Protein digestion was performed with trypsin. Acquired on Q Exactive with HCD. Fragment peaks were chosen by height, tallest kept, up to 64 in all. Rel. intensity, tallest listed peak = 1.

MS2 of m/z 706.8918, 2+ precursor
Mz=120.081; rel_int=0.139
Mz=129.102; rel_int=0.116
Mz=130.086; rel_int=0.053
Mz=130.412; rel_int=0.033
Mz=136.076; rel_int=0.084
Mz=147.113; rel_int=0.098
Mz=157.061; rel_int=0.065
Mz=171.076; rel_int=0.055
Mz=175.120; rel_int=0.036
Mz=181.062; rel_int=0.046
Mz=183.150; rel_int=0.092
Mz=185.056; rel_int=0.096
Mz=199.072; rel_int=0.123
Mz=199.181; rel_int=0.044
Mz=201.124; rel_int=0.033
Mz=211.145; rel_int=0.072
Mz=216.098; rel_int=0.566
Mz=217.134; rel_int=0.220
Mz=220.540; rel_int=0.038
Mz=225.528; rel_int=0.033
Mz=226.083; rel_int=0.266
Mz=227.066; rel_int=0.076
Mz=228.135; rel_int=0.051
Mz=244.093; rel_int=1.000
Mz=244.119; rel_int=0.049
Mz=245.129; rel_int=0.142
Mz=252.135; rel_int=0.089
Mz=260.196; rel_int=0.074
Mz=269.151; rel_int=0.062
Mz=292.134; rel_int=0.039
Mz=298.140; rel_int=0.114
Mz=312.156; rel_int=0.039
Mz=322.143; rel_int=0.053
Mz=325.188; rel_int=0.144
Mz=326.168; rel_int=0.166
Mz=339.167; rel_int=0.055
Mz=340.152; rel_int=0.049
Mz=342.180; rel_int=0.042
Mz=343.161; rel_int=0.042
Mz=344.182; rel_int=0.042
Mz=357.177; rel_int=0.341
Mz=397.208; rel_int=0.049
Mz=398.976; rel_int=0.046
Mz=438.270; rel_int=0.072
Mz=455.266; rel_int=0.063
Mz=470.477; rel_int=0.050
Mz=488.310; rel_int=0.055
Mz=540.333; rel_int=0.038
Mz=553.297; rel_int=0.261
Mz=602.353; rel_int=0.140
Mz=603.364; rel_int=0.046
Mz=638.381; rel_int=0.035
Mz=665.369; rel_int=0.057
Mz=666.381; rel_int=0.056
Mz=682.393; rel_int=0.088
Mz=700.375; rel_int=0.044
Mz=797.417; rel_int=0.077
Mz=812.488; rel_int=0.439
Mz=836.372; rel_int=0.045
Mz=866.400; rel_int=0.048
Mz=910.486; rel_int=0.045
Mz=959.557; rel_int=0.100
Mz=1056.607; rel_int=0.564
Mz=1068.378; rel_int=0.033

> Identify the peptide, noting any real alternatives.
{"NEIPFPINLDIK": "high"}

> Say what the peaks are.
y1: 147.113
y2: 260.196
y4: 488.310
y5: 602.353
y7: 812.488
y8: 959.557
y9: 1056.607
b2: 244.093
b3: 357.177
y1-H2O: 129.102
y1-NH3: 130.086
b2-H2O: 226.083
b2-NH3: 227.066
b3-H2O: 339.167
b3-NH3: 340.152
a2: 216.098
int. IP-CO: 183.150
int. IP: 211.145
int. PF-CO: 217.134
int. IN: 228.135
int. PF: 245.129
int. PIN: 325.188
int. PFP: 342.180
int. NLD: 343.161
int. PINL: 438.270
int. IPFP: 455.266
int. PINLD: 553.297
int. PINLDI: 666.381
int. PFPINL: 682.393
imm(F): 120.081

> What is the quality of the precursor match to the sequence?
Computed m/z 706.8928, giving -1.5 ppm error.

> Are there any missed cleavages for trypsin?
No, none.

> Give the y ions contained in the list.
y1, y2, y4, y5, y7, y8 and y9.

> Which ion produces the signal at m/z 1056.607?
That's y9 at m/z 1056.607, in other words the last 9 residues (PFPINLDIK), charge 1+.